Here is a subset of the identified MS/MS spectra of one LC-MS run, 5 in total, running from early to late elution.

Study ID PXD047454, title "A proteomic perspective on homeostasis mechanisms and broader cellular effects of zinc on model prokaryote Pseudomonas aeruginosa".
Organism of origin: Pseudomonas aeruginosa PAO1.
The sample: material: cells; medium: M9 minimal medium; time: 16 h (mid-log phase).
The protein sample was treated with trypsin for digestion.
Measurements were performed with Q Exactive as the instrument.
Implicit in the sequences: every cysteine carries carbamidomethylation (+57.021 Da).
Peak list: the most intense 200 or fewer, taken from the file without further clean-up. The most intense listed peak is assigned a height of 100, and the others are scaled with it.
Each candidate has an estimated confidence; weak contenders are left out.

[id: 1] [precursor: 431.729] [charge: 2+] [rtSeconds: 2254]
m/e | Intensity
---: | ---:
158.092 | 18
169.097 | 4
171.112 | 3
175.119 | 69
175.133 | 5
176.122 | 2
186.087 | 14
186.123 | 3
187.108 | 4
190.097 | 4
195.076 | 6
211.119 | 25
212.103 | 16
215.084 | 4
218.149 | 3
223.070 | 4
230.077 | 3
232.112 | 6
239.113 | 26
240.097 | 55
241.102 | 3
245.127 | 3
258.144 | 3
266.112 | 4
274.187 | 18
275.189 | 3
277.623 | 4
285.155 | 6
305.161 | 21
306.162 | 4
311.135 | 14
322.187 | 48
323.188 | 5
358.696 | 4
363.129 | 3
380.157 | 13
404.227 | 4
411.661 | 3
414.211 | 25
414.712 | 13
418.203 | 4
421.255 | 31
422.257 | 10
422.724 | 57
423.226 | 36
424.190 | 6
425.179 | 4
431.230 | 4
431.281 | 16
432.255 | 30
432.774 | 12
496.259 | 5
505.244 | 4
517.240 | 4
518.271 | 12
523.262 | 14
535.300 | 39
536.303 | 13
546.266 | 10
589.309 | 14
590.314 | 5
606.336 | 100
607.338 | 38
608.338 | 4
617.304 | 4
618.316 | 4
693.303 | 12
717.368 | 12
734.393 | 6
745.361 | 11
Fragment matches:
y1-NH3: 158.09
y1: 175.12
y1 iso1: 176.12
int(AN): 186.09
b2-H2O: 239.11
b2-NH3: 240.10
b2-NH3 iso1: 241.10
int(ANV): 285.16
y2-NH3: 305.16
y2-NH3 iso1: 306.16
b3-NH3: 311.14
y2: 322.19
y2 iso1: 323.19
y3-NH3: 404.23
y3: 421.26
y3 iso1: 422.26
p-H2O++: 422.72
p-H2O++ iso1: 423.23
b4-H2O: 424.19
b4-NH3: 425.18
y4-NH3: 518.27
b5-H2O: 523.26
y4: 535.30
y4 iso1: 536.30
y5-NH3: 589.31
y5-NH3 iso1: 590.31
y5: 606.34
y5 iso1: 607.34
y5 iso2: 608.34
y6-NH3: 717.37
y6: 734.39
Sequence: QQANVFR
Probability correct: 0.99
Lower-ranked matches: nothing close

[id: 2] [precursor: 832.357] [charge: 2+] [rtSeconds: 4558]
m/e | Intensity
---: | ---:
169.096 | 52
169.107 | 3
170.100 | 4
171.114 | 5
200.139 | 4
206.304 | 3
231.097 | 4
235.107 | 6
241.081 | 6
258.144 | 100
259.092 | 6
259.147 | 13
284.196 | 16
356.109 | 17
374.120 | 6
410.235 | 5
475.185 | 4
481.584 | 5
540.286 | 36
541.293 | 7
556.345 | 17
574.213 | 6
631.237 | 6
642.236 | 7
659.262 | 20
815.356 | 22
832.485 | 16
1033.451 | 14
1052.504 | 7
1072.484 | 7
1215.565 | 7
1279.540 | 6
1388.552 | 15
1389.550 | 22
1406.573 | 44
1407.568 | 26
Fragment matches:
int(PA): 169.10
int(PA) iso1: 170.10
a2: 231.10
b2-H2O: 241.08
y3: 258.14
b2: 259.09
y3 iso1: 259.15
b3-H2O: 356.11
b3: 374.12
b5-H2O: 574.21
b6-H2O: 631.24
y11: 1072.48
b13-H2O: 1388.55
b13-NH3: 1389.55
b13: 1406.57
b13 iso1: 1407.57
Sequence: EEDFAGVKDEDGNPAA
Probability correct: 0.90
Lower-ranked matches: nothing close

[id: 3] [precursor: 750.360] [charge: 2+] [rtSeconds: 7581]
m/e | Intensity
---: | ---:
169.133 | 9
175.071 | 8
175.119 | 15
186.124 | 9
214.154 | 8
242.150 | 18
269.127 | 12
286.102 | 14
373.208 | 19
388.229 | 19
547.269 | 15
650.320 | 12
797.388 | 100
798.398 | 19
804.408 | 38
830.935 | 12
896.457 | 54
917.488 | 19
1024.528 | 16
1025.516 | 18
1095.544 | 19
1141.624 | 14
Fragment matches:
b2: 175.07
y1: 175.12
b3-H2O: 286.10
y3: 388.23
y5: 650.32
y6: 797.39
y6 iso1: 798.40
y7: 896.46
y8: 1024.53
y9: 1095.54
Sequence: SSETAQVFFDNVR
Probability correct: 0.99
Lower-ranked matches: nothing close

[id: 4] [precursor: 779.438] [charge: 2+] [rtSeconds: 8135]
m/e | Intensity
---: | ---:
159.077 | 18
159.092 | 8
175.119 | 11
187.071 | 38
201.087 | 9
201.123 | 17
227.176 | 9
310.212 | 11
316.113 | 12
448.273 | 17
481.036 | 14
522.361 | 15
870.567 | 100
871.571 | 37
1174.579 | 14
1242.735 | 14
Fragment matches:
a2: 159.08
b2: 187.07
int(AE): 201.09
int(VT): 201.12
int(II): 227.18
int(IPV): 310.21
b3: 316.11
y4: 448.27
int(PVIIV): 522.36
y8: 870.57
y8 iso1: 871.57
Sequence: DAETSAIPVIIVTTK
Probability correct: 0.90
Lower-ranked matches: nothing close

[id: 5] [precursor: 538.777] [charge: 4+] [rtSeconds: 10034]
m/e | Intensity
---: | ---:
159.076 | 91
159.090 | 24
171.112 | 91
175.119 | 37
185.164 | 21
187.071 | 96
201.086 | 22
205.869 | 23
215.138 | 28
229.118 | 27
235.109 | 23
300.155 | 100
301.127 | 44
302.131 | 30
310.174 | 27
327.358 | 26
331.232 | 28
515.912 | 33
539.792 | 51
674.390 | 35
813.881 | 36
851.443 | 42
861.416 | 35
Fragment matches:
b2: 171.11
b3: 300.16
y2: 310.17
y12++: 813.88
y6: 851.44
y13-H2O++: 861.42
Sequence: LGELLDYHNFVLQHYYK
Probability correct: 0.90
Lower-ranked matches: nothing close